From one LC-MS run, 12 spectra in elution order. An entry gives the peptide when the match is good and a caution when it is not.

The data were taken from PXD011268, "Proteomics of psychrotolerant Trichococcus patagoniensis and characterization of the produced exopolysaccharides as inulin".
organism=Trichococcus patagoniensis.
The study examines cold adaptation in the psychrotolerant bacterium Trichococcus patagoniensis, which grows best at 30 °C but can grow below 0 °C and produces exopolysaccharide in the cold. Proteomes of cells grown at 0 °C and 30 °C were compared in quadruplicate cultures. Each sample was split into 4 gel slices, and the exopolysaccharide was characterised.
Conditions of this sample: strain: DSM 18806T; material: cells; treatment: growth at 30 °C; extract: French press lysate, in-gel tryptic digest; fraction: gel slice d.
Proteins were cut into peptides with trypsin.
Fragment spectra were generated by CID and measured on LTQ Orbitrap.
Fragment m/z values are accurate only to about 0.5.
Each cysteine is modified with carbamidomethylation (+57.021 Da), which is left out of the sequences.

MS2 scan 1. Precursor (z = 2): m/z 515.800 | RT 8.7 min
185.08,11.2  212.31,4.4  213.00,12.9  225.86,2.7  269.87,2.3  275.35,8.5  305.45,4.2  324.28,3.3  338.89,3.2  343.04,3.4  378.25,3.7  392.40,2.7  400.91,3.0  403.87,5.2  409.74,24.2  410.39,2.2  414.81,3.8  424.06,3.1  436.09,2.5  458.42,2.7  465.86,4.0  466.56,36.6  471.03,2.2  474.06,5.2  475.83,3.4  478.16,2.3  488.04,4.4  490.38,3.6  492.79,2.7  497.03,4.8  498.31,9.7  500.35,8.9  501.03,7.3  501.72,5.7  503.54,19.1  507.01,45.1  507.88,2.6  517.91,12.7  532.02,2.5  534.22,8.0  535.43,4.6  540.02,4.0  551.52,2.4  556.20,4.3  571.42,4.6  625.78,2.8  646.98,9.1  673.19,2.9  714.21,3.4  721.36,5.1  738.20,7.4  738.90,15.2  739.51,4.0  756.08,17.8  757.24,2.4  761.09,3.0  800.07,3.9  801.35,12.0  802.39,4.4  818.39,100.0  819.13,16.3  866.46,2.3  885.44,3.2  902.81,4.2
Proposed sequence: VLGNGSVEKK
Reliability: 0.90
Also possible: none found
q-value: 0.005
Protein match: Large ribosomal subunit protein uL15 (rplO, A0A2T5IP64)
Position in protein: 111-120
Labelled peaks: 818.39 y8, 507.01 parent-H2O++, 466.56 y9++, 409.74 y8++, 756.08 b8, 213.00 b2, 801.35 y8-NH3, 185.08 a2, 646.98 y6, 275.35 y2, 738.20 b8-H2O, 802.39 y8-NH3 13C, 424.06 b5-NH3, 757.24 b8 13C, 866.46 b9-H2O

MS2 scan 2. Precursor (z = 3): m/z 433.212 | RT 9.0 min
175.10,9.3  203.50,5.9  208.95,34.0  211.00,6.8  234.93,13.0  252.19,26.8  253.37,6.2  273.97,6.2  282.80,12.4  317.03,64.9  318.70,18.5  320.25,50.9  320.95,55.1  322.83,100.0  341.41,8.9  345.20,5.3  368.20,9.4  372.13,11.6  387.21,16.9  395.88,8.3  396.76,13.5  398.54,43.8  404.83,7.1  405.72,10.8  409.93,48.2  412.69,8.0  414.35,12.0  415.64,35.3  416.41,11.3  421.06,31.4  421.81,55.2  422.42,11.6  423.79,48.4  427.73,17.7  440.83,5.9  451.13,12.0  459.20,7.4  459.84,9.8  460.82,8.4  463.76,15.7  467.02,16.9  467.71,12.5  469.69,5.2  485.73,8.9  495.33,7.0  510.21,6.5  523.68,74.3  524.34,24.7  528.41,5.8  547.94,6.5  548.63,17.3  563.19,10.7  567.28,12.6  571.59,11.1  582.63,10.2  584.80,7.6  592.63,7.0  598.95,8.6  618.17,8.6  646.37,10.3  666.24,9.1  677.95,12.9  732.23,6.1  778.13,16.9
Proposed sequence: NHLDADEATRR
Reliability: 0.80
Also possible: none found
Labelled peaks: 523.68 y9++, 317.03 y5++, 409.93 y7++, 398.54 b7++, 252.19 b2, 467.71 y8++, 414.35 y3-H2O, 175.10 y1, 666.24 b6, 592.63 y10++

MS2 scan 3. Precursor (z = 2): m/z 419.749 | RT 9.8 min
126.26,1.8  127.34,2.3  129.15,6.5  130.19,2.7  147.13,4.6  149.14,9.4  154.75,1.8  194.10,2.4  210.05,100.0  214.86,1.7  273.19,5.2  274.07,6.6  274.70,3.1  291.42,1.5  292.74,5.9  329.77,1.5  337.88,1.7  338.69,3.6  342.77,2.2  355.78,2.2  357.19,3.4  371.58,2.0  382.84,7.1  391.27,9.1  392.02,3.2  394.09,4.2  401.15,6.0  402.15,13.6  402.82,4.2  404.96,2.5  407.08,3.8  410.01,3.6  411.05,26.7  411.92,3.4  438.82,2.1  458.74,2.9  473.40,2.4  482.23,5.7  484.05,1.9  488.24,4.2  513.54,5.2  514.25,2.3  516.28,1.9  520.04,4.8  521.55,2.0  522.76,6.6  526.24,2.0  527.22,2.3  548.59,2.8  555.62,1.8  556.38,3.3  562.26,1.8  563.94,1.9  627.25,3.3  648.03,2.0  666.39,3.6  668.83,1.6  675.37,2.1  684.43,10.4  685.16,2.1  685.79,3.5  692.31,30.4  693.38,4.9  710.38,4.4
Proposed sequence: KGFVLM(ox)K
Reliability: 0.30
Also possible: none found
Labelled peaks: 692.31 b6, 411.05 parent-H2O++, 129.15 y1-H2O, 147.13 y1, 710.38 y6, 407.08 y3, 527.22 b5-H2O, 675.37 b6-NH3

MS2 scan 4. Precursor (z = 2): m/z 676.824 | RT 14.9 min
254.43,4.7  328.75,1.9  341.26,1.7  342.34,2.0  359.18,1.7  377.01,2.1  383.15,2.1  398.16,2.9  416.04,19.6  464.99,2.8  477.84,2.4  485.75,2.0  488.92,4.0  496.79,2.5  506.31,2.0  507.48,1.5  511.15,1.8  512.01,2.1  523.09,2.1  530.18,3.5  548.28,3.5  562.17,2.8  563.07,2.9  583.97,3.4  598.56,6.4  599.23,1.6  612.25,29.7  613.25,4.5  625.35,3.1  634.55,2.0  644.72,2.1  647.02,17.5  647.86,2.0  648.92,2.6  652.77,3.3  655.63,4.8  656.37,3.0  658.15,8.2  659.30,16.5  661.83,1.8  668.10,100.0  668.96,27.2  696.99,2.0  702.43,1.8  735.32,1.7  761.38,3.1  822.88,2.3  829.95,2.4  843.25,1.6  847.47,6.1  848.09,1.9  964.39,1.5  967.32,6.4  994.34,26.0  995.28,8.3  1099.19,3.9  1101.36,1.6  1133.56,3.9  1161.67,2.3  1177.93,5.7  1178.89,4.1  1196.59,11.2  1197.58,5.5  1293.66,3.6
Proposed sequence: not identified

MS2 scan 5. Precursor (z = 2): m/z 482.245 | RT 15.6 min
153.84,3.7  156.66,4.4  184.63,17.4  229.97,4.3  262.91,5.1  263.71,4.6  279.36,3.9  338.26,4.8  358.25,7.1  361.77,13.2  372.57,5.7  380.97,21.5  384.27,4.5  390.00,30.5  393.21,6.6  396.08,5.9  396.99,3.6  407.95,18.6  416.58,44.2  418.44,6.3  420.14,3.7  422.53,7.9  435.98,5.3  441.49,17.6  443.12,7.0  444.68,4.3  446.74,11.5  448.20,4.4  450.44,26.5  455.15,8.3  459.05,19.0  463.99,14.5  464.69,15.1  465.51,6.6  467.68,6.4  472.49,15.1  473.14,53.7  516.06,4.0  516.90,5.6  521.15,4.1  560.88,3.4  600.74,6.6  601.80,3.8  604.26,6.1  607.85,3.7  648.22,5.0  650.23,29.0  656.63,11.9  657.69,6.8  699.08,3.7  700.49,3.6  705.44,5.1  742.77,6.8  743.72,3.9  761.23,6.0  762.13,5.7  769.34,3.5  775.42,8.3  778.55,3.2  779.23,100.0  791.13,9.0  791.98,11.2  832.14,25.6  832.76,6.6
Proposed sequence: ALEEKNM(ox)I
Reliability: 0.98
Also possible: none found
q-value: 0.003
Protein match: UPF0302 protein C8U37_10776 (C8U37_10776, A0A2T5ILK7)
Position in protein: 176-183
Labelled peaks: 779.23 y6, 473.14 parent-H2O++, 416.58 b7++, 390.00 y6++, 650.23 y5, 832.14 b7, 446.74 y7++, 443.12 b4, 393.21 y3, 761.23 y6-H2O, 521.15 y4

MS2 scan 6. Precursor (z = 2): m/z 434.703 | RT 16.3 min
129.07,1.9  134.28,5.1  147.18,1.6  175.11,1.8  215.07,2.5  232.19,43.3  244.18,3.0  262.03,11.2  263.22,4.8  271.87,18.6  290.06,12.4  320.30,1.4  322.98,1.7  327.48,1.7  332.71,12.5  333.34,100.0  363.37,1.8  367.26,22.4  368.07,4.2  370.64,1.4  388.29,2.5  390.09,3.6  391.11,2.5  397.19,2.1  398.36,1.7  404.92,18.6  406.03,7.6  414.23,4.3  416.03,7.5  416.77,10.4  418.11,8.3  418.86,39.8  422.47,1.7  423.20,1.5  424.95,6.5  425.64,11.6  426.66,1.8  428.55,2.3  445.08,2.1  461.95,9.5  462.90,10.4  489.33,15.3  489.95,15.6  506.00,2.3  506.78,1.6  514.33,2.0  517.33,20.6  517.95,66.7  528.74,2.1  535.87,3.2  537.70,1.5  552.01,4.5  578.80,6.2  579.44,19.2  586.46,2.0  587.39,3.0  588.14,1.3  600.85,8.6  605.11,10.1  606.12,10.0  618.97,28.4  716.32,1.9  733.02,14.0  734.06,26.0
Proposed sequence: ECFVTGR
Reliability: 0.55
Also possible: none found
Labelled peaks: 333.34 y3, 232.19 y2, 579.44 y5, 290.06 b2, 425.64 parent-H2O++, 262.03 a2, 414.23 y4-H2O, 215.07 y2-NH3

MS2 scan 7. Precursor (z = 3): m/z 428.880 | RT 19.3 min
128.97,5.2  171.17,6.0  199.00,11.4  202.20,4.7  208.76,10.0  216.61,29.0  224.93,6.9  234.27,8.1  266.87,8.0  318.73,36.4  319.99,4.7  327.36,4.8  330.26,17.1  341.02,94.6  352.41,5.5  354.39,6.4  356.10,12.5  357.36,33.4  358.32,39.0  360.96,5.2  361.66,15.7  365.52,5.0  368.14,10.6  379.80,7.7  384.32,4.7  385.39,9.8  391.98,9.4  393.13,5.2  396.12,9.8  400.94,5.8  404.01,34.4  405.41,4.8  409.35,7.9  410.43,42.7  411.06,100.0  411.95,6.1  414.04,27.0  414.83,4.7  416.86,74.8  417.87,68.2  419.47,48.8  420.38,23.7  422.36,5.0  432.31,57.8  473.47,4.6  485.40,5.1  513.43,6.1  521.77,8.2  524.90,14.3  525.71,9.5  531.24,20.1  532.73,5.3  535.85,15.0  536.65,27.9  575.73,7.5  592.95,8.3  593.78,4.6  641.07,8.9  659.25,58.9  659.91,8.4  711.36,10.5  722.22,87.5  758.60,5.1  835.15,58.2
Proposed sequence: EINHMDIPTSK
Reliability: 0.40
Also possible: none found
Labelled peaks: 432.31 y4, 357.36 b3, 216.61 y4++, 361.66 b6-H2O++, 396.12 y7++, 521.77 y9++, 234.27 y2

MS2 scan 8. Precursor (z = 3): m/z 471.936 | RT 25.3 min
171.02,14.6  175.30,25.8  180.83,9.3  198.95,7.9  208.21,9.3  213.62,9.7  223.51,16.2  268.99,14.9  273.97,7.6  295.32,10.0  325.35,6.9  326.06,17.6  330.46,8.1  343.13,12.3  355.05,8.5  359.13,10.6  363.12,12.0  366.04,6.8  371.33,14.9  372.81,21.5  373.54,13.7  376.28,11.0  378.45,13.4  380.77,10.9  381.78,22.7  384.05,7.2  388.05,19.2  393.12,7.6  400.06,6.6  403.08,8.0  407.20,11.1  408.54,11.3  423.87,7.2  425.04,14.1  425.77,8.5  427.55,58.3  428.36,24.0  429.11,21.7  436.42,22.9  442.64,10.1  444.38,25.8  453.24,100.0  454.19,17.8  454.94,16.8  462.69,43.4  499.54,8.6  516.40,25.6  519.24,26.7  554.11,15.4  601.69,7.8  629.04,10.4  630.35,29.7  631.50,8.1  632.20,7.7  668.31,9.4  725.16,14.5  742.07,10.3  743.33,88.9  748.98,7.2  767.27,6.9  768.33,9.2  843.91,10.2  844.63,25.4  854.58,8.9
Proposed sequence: no peptide assigned

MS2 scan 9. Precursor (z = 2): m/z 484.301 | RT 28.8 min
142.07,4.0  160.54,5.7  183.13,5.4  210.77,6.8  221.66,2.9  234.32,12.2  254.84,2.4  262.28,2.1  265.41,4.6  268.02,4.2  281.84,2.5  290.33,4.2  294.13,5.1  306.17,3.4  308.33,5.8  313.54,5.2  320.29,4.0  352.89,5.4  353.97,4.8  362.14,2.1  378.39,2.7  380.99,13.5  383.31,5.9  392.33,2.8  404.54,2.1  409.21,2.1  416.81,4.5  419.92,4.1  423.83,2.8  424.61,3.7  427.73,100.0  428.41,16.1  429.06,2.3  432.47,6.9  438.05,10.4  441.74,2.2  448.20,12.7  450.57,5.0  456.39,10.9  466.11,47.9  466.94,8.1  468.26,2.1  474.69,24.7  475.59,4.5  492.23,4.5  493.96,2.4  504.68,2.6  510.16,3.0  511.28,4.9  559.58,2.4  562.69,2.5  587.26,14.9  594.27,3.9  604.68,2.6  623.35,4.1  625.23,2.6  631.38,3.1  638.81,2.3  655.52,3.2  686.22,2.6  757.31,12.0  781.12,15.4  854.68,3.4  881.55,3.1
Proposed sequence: IPAVIEAVR
Reliability: 0.80
Also possible: none found
Labelled peaks: 427.73 y8++, 587.26 y5, 380.99 b4, 757.31 y7, 183.13 a2, 623.35 b6, 686.22 y6

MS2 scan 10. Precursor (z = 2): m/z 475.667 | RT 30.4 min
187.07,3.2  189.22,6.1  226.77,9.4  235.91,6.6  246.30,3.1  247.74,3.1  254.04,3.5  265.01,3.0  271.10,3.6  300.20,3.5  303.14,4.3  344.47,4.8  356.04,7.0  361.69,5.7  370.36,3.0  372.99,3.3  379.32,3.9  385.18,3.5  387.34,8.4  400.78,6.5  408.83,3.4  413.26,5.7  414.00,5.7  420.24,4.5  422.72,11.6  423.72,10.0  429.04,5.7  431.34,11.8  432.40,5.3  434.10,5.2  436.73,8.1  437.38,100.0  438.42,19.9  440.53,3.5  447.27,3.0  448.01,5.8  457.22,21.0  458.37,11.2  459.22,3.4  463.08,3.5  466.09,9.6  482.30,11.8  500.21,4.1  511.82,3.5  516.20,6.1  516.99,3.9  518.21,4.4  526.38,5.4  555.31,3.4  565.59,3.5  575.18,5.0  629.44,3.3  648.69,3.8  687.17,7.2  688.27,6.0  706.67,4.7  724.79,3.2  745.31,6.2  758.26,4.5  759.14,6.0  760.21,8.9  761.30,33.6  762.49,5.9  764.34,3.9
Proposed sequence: none found

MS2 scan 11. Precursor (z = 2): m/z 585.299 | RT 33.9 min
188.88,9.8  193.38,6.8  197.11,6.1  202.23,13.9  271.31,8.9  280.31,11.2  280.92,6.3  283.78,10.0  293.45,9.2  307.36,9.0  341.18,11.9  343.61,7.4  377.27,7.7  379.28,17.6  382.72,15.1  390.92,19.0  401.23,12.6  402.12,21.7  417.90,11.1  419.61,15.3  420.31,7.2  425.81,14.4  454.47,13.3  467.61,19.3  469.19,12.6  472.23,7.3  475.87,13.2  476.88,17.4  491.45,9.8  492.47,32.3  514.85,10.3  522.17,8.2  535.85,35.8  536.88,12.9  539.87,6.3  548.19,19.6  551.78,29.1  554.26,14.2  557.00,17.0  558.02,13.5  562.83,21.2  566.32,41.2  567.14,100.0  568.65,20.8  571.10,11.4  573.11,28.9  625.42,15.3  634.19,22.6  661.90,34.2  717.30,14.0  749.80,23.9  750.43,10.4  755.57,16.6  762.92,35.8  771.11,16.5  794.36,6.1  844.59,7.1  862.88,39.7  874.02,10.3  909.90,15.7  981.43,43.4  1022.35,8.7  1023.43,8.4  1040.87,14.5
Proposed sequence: STAFETLICK
Reliability: 0.55
Also possible: none found
Labelled peaks: 981.43 y8, 762.92 y6, 535.85 b5, 634.19 y5, 536.88 b5 13C, 188.88 b2

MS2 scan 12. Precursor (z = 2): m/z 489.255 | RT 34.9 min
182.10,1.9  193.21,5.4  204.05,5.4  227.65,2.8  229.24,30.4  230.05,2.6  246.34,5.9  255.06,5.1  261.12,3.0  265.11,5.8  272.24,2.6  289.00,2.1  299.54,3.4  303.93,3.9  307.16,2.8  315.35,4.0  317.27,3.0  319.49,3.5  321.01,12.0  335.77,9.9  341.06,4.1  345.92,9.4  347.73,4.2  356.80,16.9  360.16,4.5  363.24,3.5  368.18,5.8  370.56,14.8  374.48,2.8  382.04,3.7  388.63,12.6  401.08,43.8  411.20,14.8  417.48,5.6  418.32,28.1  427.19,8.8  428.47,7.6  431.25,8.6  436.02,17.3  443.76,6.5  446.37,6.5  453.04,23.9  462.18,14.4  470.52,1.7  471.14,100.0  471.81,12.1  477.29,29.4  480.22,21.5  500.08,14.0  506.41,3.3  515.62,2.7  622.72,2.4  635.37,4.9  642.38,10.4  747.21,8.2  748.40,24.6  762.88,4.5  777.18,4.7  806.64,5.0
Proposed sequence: no peptide assigned